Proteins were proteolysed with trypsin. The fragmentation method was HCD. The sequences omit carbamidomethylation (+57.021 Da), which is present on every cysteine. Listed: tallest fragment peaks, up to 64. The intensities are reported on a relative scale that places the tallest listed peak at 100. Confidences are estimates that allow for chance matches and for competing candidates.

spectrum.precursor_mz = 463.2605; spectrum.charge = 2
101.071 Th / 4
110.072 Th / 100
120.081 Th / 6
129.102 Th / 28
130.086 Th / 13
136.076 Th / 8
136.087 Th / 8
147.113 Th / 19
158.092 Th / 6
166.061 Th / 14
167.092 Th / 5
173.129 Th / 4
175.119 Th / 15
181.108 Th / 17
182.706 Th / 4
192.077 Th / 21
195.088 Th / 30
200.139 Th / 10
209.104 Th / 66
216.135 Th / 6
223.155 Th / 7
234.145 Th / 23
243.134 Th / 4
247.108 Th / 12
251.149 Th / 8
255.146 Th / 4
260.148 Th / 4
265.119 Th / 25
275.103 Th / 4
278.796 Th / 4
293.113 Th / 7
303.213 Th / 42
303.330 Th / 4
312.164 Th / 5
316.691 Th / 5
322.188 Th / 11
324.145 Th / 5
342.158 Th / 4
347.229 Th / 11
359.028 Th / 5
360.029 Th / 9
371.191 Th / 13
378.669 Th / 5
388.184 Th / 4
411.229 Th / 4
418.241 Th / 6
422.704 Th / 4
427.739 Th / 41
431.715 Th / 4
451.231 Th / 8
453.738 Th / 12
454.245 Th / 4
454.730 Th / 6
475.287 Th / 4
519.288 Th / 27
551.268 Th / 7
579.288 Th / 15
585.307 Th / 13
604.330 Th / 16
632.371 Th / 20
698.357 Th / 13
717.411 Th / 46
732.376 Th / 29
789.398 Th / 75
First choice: AHIEQLSK 99%
Modified residues: none; Molecular formula: C40H68N12O13; Calculated monoisotopic mass: 924.5029 Da; Error: +3.8 ppm; Bond coverage: 7 of 7; Precursor neutral mass: 924.506 Da; Order not fixed by the main ion series: none
Fragment annotation: 110.072 is imm H, 209.104 is b2, 717.411 is y6, 427.739 is y7(2+), 129.102 is y1-18, 234.145 is y2, 147.113 is y1, 181.108 is a2, 604.330 is y5, 579.288 is b5, 130.086 is y1-17, 371.191 is internal-IEQ, 322.188 is b3, 347.229 is y3, 451.231 is b4, 251.149 is internal-HI, 223.155 is internal-HI-28, 216.135 is y2-18, 243.134 is internal-IE, 101.071 is imm Q, 475.287 is y4